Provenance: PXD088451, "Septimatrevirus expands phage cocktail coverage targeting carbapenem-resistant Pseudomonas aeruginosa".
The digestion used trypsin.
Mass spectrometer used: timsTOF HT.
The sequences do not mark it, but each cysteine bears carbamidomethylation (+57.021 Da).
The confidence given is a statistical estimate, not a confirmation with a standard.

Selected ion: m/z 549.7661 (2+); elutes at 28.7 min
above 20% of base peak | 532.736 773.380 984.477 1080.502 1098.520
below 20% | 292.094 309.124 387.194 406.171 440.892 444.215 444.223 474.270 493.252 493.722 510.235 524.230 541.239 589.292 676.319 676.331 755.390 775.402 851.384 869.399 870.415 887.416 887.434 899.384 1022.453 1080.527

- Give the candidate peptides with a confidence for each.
  NPNPSDGEIR
Match probability: 99%

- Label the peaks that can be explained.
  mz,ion
309.124,b3-NH3
387.194,y7²⁺
406.171,b4-NH3
444.215,y8²⁺
474.270,y4
510.235,b5
541.239,precursor-NH3²⁺
589.292,y5
676.331,y6
773.380,y7
869.399,y8-H2O
887.416,y8
984.477,y9
1098.520,precursor

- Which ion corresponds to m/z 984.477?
  At m/z 984.477: y9, corresponding to the last 9 residues (PNPSDGEIR), charge 1+.